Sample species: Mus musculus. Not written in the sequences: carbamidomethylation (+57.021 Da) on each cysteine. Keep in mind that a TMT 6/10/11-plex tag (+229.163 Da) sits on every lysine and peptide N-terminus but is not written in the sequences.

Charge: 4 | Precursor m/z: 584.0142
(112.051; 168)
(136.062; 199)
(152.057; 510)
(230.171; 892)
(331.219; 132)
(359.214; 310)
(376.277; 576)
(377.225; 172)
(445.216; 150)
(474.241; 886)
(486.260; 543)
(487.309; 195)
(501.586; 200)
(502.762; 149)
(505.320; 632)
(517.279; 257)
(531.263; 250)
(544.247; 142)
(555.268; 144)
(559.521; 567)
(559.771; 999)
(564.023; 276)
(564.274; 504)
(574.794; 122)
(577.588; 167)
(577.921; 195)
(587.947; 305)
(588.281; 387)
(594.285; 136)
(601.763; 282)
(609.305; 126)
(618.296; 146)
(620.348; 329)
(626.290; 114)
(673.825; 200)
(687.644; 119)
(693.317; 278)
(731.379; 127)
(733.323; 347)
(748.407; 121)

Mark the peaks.
559.771 = p-H3PO4++++ iso1 | 230.171 = cleaved tag | 474.241 = b2+ | 505.320 = y2+ | 376.277 = y1+ | 559.521 = p-H3PO4++++ | 733.323 = b5+ | 620.348 = y3+ | 359.214 = b1+ | 601.763 = b9-H3PO4++ | 517.279 = y6++ | 531.263 = b3+ | 673.825 = y9-H3PO4++ | 487.309 = y2-H2O+ | 445.216 = b6++ | 618.296 = b4+ | 544.247 = b8-H3PO4++ | 331.219 = a1+ | 731.379 = y4-NH3+ | 609.305 = y8-H3PO4++ | 574.794 = y7++ | 748.407 = y4+

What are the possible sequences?
EDGSDRES[Phospho]DREQDEK [99%]

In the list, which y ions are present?
y1, y2, y3, y4, y6 and y7.

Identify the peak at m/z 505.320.
The ion y2+ gives the peak at m/z 505.320; it corresponds to the last 2 residues (EK), charge 1+.

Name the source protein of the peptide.
Translocation protein SEC63 homolog (Sec63, Q8VHE0), residues 590 to 604.

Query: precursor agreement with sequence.
Calculated m/z 584.0128 implies an error of +2.4 ppm.